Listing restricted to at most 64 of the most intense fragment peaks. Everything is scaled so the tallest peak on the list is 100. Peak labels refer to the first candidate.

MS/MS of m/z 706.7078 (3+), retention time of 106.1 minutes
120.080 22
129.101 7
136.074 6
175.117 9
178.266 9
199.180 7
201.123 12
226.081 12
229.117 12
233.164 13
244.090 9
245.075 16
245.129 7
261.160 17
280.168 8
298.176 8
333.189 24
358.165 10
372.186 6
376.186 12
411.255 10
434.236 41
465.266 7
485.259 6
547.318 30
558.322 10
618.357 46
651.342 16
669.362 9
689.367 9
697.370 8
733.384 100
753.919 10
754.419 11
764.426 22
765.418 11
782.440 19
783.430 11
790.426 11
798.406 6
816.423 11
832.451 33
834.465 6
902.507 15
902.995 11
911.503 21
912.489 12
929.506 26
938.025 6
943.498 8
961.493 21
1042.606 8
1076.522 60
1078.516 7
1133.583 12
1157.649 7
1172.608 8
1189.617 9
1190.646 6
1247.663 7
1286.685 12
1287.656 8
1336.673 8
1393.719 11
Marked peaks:
175.117 → y1 +R
333.189 → y3 +GT
434.236 → y4 +T
547.318 → y5 +L
618.357 → y6 +A
733.384 → y7 +D
832.451 → y8 +V
961.493 → y9 +E
1076.522 → y10 +D
1189.617 → y11 +I
1336.673 → y12 +F
938.025 → y17 2+
244.090 → b2 +EN
372.186 → b3 +K
669.362 → b6 +PSI
782.440 → b7 +I
929.506 → b8 +F
465.266 → b8 2+
1042.606 → b9 +I
1286.685 → b11 +DE
943.498 → y9-H2O
816.423 → y15-H2O 2+
226.081 → b2-H2O
651.342 → b6-H2O
764.426 → b7-H2O
765.418 → b7-NH3
911.503 → b8-H2O
912.489 → b8-NH3
201.123 → internal SI
229.117 → internal ID
233.164 → internal IF-CO
245.075 → internal DE
261.160 → internal IF
280.168 → internal PSI-H2O
298.176 → internal PSI
376.186 → internal FID
120.080 → immonium F
Best hit: ENKPSIIFIDEVDALTGTR [99%]
Modifications: none | Elemental formula: C93H152N24O32 | Error: +0.5 ppm | Measured neutral mass: 2117.102 Da | Residues the ladder does not order: E1-N2, P4-I6, G17-T18

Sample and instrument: Sample conditions: organism: Saccharomyces cerevisiae. The digesting enzyme was trypsin. Fragmentation type: HCD.